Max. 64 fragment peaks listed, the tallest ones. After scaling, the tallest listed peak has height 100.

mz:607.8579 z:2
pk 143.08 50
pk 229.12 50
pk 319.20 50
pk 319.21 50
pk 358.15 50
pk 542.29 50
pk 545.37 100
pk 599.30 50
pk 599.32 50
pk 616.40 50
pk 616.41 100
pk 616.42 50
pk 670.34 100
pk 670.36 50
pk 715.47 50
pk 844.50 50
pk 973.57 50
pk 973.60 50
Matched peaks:
b(1)+: 143.08
y(3)+: 319.20
y(5)+: 545.37
b(5)+: 599.30
y(6)+: 616.40
b(6)+: 670.34
y(7)+: 715.47
y(8)+: 844.50
y(9)+: 973.57
Putative peptide: [Carbamyl]-VVEEVALIATK, probability 90%
Modified residues: carbamylation on the N-terminus; Monoisotopic mass: 1213.6918 Da; Precursor mass error: +7.8 ppm; Intensity explained: 52%; Protein: Uncharacterized protein (CHLRE_12g498250v5, A8JGK1); Species: Chlamydomonas reinhardtii; Neutral mass: 1213.701 Da

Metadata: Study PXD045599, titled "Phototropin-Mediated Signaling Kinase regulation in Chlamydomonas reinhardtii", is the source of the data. The sample analysed here came from Chlamydomonas reinhardtii. For digestion, trypsin was used. The mass spectrometer was TripleTOF 5600.